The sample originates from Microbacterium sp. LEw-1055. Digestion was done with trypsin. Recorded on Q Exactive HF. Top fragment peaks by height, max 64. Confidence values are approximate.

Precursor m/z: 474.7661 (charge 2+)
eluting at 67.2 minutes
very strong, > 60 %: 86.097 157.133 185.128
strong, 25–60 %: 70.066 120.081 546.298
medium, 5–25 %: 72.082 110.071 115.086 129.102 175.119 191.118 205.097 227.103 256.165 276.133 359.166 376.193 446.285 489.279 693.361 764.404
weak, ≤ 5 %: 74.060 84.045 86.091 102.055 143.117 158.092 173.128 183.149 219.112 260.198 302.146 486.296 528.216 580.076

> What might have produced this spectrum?
  ALAFGLGGSR (high, 99%)

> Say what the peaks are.
175.119 (y1), 376.193 (y4), 489.279 (y5), 546.298 (y6), 693.361 (y7), 764.404 (y8), 185.128 (b2), 256.165 (b3), 158.092 (y1-NH3), 302.146 (y3-NH3), 359.166 (y4-NH3), 157.133 (a2), 191.118 (int AF-CO), 205.097 (int FG), 219.112 (int AF), 276.133 (int AFG), 86.097 (Imm-L/I), 120.081 (Imm-F)

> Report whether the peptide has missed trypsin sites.
There are none.